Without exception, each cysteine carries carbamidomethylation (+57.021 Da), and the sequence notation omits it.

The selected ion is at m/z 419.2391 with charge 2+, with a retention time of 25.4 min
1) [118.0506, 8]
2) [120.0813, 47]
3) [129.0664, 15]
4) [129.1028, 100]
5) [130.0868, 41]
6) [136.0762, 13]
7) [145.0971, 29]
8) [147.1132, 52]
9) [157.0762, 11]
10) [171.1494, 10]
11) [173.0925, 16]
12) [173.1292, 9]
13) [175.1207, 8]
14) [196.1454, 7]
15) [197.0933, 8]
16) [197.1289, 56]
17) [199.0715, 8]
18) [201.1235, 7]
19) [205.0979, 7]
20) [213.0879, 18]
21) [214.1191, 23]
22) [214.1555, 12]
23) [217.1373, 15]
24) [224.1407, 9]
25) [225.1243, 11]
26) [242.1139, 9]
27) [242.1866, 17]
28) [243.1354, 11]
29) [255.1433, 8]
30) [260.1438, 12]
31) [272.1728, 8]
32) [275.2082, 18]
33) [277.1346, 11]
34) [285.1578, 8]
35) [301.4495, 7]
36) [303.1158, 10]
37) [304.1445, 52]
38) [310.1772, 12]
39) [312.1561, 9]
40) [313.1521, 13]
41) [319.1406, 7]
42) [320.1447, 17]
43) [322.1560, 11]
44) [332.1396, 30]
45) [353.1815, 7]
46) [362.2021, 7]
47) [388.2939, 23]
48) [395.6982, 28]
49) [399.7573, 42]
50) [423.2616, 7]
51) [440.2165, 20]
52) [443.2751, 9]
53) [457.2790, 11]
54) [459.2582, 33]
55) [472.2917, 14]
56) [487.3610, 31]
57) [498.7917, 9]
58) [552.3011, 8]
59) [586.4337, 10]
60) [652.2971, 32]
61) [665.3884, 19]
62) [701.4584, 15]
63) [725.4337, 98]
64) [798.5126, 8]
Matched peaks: 129.1028 = y1-H2O, 130.0868 = y1-NH3, 136.0762 = imm. Y, 145.0971 = a2, 147.1132 = y1, 173.0925 = b2, 310.1772 = y2, 423.2616 = y3, 552.3011 = y4, 665.3884 = y5
Interpretation: TALEIYK (confidence 98%)
Chemical formula: C39H64N8O12
Calculated mass: 836.4644 Da
Precursor error: -0.9 ppm
Bond coverage: 5 of 6
Organism: Danio rerio
Neutral mass: 836.464 Da
Likely also present: QIESPDVVLKK [z=3] - 275.2082 = y2, 388.2939 = y3, 487.3610 = y4, 586.4337 = y5, 701.4584 = y6, 798.5126 = y7

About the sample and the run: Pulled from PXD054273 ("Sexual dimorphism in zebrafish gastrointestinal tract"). The sample was sourced from Danio rerio. Recorded for this sample: material: gastrointestinal tract. Protease used: trypsin. Fragmentation by HCD; spectra measured on Q Exactive HF.